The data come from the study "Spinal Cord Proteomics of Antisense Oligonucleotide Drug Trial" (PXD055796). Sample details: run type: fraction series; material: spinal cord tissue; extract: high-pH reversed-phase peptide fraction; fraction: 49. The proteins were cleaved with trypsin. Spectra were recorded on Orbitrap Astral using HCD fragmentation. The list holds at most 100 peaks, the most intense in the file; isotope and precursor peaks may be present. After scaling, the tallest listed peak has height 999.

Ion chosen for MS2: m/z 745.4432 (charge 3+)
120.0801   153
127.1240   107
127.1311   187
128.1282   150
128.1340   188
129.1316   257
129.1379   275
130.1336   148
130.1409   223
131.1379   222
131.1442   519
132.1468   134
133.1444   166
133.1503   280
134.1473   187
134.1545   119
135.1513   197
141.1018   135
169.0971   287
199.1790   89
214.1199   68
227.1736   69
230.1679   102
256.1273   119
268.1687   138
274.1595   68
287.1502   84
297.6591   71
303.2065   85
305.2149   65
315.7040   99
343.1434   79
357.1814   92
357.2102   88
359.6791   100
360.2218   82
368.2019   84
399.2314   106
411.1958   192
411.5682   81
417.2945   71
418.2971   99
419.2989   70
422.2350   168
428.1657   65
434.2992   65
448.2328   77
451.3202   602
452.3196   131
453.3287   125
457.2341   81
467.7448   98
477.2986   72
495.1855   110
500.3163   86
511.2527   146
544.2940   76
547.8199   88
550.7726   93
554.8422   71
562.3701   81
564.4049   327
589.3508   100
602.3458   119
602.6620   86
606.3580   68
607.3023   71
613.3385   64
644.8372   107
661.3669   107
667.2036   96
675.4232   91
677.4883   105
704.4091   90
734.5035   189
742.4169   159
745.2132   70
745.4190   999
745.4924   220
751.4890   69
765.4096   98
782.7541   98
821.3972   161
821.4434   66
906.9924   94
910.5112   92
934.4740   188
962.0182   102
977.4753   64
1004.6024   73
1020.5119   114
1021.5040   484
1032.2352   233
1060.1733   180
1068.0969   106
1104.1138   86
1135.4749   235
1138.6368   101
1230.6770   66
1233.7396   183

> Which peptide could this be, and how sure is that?
(+304.21)-NAGNC(+57.02)LSPAVIVGLLK(+304.21)
Est. probability: 0.99

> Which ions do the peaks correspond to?
451.3202 = y1, 131.1442 = reporter ion, 1021.5040 = b7, 564.4049 = y2, 133.1503 = reporter ion, 129.1379 = reporter ion, 129.1316 = reporter ion, 130.1409 = reporter ion, 131.1379 = reporter ion, 135.1513 = reporter ion, 734.5035 = y4, 128.1340 = reporter ion, 934.4740 = b6, 134.1473 = reporter ion, 127.1311 = reporter ion, 133.1444 = reporter ion, 821.3972 = b5, 128.1282 = reporter ion, 130.1336 = reporter ion, 132.1468 = reporter ion, 452.3196 = y1 isotope, 134.1545 = reporter ion, 256.1273 = int SPA, 127.1240 = reporter ion, 661.3669 = b4, 677.4883 = y3, 417.2945 = y5^2+, 305.2149 = cleaved tag, 434.2992 = y1-NH3

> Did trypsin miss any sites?
Missed cleavages: none.